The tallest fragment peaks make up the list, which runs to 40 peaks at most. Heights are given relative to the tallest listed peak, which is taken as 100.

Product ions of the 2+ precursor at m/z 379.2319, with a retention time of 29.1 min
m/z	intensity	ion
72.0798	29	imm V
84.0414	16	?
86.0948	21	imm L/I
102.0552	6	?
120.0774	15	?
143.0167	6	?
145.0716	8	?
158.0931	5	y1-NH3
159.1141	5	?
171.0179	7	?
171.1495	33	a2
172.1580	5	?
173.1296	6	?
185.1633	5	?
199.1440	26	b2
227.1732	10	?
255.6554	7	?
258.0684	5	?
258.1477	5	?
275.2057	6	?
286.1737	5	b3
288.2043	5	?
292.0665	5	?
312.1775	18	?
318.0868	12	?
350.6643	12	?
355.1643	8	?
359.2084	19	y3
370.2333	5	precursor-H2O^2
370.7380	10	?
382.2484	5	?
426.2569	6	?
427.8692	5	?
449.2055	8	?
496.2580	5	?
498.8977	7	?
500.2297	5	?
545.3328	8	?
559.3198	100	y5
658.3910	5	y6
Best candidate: VVSLPSR (confidence 0.70); VVAAEIR (confidence 0.15)

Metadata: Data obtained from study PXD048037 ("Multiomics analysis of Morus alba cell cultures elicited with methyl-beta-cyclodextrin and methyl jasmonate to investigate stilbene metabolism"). Sampled organism(s): Morus alba. Sample conditions: material: suspension culture cells; extract: total protein, phenol extraction, tryptic digest. Digestion: trypsin. Mass spectrometer: 6550 iFunnel Q-TOF LC/MS. Fragmentation method: CID.